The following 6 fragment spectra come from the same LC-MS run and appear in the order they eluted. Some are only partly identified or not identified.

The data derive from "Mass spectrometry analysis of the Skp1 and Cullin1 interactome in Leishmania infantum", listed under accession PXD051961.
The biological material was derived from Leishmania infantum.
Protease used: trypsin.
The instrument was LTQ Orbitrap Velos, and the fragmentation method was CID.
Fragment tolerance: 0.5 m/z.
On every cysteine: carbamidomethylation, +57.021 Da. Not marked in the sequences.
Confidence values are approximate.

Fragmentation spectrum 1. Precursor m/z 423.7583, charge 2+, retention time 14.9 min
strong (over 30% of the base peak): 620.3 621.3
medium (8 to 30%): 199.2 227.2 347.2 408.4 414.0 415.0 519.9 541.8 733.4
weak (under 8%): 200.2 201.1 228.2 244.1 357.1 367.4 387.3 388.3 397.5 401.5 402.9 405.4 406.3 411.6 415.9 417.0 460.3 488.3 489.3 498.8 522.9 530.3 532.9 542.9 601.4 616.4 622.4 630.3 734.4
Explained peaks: y5 (620.3) | y6 +I (733.4) | b2 +II (227.2) | b3 +C (387.3) | b4 +T (488.3) | a2 (199.2) | y5+i (621.3) | y6+i (734.4)
Peptide matches:
1. IICTVIK 50%

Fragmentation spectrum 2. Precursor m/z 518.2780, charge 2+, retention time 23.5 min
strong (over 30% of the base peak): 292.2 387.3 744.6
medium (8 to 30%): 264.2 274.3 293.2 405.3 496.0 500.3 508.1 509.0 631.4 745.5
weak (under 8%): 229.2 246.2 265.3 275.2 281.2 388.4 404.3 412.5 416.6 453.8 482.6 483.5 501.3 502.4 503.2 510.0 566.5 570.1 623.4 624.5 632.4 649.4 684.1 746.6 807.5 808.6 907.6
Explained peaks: none
Peptide matches: unassigned

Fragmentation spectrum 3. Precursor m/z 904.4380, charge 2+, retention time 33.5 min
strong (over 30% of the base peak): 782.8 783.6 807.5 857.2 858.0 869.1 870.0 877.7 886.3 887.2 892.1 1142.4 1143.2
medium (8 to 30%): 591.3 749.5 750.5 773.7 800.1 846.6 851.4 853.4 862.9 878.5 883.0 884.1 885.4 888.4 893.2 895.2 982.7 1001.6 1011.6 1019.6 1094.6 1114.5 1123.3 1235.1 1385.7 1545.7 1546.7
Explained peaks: y6 (591.3) | y8 +SE (807.5) | y10 +LV (1019.6) | b9 (1001.6) | p-H2O²⁺ (895.2)
Peptide matches:
1. CTGLVEELVSEGCAGVK 45%

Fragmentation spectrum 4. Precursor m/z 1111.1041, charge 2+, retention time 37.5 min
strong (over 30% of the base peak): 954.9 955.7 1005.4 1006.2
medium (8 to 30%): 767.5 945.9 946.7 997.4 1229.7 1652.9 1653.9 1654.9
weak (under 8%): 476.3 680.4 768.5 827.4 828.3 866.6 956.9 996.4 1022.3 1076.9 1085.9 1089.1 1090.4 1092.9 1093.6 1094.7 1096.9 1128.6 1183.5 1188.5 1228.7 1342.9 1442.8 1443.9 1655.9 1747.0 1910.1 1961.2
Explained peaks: y20²⁺ (997.4) | b7 (680.4) | b8 +S (767.5) | b9 +V (866.6) | b8+i (768.5)
Peptide matches:
1. DLVPAALSVEVVAHTGVDGLMK 55%

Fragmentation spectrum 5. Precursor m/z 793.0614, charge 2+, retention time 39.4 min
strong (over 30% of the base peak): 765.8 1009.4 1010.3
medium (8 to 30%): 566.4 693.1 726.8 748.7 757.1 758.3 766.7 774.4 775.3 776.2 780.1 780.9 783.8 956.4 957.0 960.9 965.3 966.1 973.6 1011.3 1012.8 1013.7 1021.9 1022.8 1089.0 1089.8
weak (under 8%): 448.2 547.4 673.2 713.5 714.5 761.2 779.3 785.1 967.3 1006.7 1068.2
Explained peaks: none
Peptide matches: not identified

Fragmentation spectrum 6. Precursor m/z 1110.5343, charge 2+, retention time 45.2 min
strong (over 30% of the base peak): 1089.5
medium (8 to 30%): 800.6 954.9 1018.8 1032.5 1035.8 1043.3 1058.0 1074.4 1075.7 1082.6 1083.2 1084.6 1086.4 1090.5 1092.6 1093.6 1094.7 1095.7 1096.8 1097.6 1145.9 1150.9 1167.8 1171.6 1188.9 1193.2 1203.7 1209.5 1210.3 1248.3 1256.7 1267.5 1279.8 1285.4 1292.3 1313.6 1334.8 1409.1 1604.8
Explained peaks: none
Peptide matches: unassigned